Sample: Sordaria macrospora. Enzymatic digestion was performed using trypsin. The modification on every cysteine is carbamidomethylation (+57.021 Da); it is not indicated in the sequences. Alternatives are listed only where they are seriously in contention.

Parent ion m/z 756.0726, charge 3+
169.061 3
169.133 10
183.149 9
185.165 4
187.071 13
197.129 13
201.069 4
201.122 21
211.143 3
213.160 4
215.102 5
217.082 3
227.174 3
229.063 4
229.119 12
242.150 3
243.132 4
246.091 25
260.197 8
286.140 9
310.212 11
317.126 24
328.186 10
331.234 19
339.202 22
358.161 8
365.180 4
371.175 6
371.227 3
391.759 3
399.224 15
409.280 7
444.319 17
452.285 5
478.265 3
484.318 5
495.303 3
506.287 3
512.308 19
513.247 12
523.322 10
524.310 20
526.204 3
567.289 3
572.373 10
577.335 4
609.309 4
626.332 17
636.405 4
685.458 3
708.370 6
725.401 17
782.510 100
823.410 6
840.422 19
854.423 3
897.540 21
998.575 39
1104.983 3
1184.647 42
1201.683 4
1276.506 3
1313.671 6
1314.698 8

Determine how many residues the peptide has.
21 residues.

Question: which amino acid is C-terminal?
K, that is, lysine.

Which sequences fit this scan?
MNAPVLVDLEGETDPLQIAIK
Estimated probability: 0.99

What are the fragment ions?
782.510 (y7) | 1184.647 (y11) | 998.575 (y9) | 246.091 (b2) | 317.126 (b3) | 339.202 (int(PLQ)) | 897.540 (y8) | 201.122 (int(DL-CO)) | 524.310 (int(PVLVD)) | 840.422 (b8) | 331.234 (y3) | 725.401 (b7) | 626.332 (b6) | 444.319 (y4) | 187.071 (int(EG)) | 197.129 (int(PV)) | 229.119 (int(DL)) | 513.247 (b5) | 310.212 (int(PVL)) | 523.322 (int(PLQIA)) | 169.133 (int(PV-CO)) | 328.186 (int(LVD)) | 572.373 (y5) | 183.149 (int(PL-CO)) | 260.197 (y2) | 358.161 (int(DLE)) | 409.280 (int(PVLV)) | 823.410 (b8-NH3) | 1313.671 (y12) | 708.370 (b7-NH3) | 452.285 (int(PLQI)) | 215.102 (int(VD)) | 609.309 (b6-NH3) | 229.063 (b2-NH3) | 243.132 (int(LE)) | 185.165 (int(VL-CO)) | 636.405 (int(PLQIAI)) | 213.160 (int(VL)) | 242.150 (int(LQ)) | 685.458 (y6) | 211.143 (int(PL)) | 391.759 (y7^2) | 217.082 (int(TD)) | 169.061 (int(EG-H2O))

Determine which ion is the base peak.
m/z 782.510, ion y7, the last 7 residues (PLQIAIK), charge 1+.

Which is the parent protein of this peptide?
Uncharacterized protein (SMACR_00129, A0A8S8ZQS9), residues 110 to 130.

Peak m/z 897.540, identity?
The peak at m/z 897.540 belongs to y8, i.e. the last 8 residues (DPLQIAIK), charge 1+.